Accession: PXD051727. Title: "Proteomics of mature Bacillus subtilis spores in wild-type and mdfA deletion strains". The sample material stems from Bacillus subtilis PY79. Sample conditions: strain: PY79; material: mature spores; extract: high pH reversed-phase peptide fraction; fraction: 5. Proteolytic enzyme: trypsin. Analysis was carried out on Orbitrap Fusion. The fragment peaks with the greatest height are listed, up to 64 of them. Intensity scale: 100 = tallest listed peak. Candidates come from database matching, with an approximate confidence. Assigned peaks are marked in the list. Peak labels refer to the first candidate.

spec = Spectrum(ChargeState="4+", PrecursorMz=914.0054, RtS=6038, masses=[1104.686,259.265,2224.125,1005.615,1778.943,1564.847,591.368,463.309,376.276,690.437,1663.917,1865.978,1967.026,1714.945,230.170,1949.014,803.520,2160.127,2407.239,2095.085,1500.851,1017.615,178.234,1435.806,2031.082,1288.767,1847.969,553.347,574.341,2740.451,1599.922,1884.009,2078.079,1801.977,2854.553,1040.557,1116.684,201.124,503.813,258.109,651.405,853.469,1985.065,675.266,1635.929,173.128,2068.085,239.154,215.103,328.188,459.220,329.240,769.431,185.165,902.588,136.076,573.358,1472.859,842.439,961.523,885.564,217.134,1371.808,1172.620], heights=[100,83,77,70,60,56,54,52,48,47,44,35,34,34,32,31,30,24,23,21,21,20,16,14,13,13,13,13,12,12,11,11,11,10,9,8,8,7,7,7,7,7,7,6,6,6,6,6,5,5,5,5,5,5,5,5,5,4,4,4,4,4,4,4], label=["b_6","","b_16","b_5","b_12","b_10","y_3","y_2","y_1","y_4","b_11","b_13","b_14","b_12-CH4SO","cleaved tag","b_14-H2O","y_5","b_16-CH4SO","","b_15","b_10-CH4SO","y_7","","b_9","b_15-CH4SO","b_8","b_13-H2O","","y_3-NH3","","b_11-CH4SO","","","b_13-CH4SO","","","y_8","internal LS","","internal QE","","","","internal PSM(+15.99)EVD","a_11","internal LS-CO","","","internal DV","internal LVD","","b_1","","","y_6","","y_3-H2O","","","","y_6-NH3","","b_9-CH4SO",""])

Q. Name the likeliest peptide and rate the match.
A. (+229.16)-VGFK(+229.16)DVPSM(+15.99)EVDSTQELSLVDVLVQSK(+229.16) - high

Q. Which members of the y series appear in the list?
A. y1, y2, y3, y4, y5, y6, y7 and y8.